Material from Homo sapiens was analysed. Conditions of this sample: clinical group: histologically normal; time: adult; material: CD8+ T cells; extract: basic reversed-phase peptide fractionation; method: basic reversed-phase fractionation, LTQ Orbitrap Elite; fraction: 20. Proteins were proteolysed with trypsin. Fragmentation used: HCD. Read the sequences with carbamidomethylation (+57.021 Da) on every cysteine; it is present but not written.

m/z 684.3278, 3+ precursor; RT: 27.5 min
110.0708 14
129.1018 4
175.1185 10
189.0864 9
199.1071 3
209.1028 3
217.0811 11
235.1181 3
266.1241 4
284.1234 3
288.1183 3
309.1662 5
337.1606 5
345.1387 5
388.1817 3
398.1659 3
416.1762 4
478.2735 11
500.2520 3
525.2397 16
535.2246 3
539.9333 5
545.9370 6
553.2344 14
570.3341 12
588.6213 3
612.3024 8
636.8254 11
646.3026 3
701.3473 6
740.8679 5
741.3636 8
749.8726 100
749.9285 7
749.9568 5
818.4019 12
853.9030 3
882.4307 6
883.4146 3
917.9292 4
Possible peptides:
* SEAGAHPEGMEGATRPGLQR	confident, 99%
Elemental formula: C83H135N29O30S | Calculated mass: 2049.9650 Da | Precursor mass error: -1.7 ppm | Explained intensity: 85% | Organism: Homo sapiens | Measured neutral mass: 2049.962 Da | Stretches of unproven order: S1-E2, G9-E11, G12-R15, P16-Q19
Assignments:
749.8726 → y14++
525.2397 → a6
553.2344 → b6
110.0708 → Imm-H
818.4019 → y15++
570.3341 → y5
636.8254 → y12++
217.0811 → b2
478.2735 → y9++
175.1185 → y1
189.0864 → a2
612.3024 → y18+++
741.3636 → y14-NH3++
882.4307 → y17++
701.3473 → y13++
337.1606 → int(AGAH)
345.1387 → b4
740.8679 → y14-H2O++
266.1241 → int(GAH)
416.1762 → b5
535.2246 → b6-H2O
235.1181 → int(HP)
588.6213 → y17+++
398.1659 → b5-H2O
284.1234 → int(PEG)
209.1028 → int(AH)
288.1183 → b3
388.1817 → a5